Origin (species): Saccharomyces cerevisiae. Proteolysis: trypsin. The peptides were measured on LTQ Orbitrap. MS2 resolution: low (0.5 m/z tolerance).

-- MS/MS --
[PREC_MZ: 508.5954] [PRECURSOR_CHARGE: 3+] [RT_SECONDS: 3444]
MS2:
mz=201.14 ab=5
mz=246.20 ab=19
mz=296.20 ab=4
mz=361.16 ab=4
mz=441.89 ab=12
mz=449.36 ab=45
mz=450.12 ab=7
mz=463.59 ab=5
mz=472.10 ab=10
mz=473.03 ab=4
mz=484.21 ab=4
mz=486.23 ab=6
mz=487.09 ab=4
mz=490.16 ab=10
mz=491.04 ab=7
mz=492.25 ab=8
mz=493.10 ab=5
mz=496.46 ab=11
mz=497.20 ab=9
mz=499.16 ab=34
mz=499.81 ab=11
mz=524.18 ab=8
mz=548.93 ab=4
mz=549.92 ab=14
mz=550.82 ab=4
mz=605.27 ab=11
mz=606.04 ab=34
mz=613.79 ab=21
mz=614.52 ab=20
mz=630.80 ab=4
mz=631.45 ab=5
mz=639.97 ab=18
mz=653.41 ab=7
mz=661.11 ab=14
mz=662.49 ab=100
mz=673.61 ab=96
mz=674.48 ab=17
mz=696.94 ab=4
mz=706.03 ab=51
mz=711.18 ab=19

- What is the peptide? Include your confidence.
  1) LSINVTDKEYDAR, probability 0.99

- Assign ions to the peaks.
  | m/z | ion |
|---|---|
| 201.14 | b2 |
| 246.20 | y2 |
| 296.20 | b3-H2O |
| 361.16 | y3 |
| 492.25 | b9-NH3²⁺ or b9-H2O²⁺ |
| 499.16 | y8²⁺ |
| 524.18 | y4 |
| 548.93 | y9²⁺ |
| 606.04 | y10²⁺ |
| 639.97 | b11²⁺ |
| 662.49 | y11²⁺ |
| 706.03 | y12²⁺ |

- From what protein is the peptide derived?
  Ino eighty subunit 1 (IES1, P43579), residues 177 to 189.